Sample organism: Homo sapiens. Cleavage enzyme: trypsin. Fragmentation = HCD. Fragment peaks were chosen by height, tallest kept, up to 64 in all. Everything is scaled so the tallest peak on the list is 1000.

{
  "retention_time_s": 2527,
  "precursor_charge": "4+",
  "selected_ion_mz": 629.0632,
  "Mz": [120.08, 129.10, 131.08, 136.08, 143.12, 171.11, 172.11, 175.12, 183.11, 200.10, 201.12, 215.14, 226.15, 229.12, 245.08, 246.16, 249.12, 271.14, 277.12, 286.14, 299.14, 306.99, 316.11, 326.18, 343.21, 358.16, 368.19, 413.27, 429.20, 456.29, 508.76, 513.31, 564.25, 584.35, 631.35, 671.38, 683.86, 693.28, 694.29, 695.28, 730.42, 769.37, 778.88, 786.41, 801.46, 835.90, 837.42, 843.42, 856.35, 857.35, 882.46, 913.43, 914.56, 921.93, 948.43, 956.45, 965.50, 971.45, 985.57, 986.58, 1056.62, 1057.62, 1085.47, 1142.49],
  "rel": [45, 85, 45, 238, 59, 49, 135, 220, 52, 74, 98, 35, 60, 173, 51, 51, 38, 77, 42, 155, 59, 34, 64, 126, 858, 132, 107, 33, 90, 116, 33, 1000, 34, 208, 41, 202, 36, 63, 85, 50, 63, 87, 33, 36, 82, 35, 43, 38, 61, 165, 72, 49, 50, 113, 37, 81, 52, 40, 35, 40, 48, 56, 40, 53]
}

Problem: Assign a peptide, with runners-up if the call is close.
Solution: LDEAPKDIKGYYYNGDSAGLPAR
Confidence: 99%

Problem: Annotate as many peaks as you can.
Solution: 513.31 -> y5; 343.21 -> y3; 136.08 -> immonium Y; 175.12 -> y1; 584.35 -> y6; 671.38 -> y7; 229.12 -> b2; 172.11 -> y3^2; 358.16 -> b3; 326.18 -> y3-NH3; 456.29 -> y4; 921.93 -> b16^2; 201.12 -> a2; 429.20 -> b4; 769.37 -> b7; 956.45 -> b17-H2O^2; 882.46 -> b8; 316.11 -> internal-DEA; 226.15 -> internal-PK; 143.12 -> internal-GL-CO; 246.16 -> y2; 245.08 -> internal-DE; 171.11 -> internal-GL; 786.41 -> y8; 835.90 -> b14^2; 778.88 -> b13^2

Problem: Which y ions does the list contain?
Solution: y1, y2, y3, y4, y5, y6, y7 and y8.

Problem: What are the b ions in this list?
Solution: b2, b3, b4, b7, b8, b13, b14 and b16.